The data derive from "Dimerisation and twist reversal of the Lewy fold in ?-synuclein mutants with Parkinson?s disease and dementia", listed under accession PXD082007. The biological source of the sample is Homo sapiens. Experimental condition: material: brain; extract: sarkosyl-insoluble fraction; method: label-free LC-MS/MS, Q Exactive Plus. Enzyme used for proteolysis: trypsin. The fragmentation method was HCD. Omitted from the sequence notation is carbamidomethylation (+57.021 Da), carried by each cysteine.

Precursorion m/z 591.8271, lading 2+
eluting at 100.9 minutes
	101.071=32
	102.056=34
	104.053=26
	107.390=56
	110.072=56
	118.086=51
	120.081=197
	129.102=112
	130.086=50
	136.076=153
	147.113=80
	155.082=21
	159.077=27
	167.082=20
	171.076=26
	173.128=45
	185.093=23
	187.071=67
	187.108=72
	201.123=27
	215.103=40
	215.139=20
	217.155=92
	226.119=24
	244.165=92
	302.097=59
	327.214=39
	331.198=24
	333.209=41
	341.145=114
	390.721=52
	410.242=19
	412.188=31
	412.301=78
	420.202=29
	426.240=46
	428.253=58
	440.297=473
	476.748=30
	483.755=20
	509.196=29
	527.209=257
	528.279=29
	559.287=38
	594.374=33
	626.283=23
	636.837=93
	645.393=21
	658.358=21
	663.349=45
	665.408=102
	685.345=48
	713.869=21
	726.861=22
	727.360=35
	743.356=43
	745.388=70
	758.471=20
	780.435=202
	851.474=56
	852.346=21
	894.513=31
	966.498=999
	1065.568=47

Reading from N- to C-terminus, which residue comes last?
V = valine.

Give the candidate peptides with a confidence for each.
GRIIPGADADVV
Confidence: 99%

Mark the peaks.
118.09  y1
217.16  y2
743.36  y8
327.21  b3
440.30  b4
594.37  b6
665.41  b7
333.21  b7(2+)
780.44  b8
390.72  b8(2+)
851.47  b9
426.24  b9(2+)
966.50  b10
483.76  b10(2+)
1065.57  b11
412.30  a4
155.08  internal PG
159.08  internal AD-CO
187.07  internal AD
187.11  internal DV-CO
215.10  internal DV
226.12  internal PGA
302.10  internal DAD
341.15  internal PGAD
527.21  internal PGADAD

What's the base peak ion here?
You are looking at b10 at m/z 966.498, which corresponds to the first 10 residues (GRIIPGADAD), charge 1+.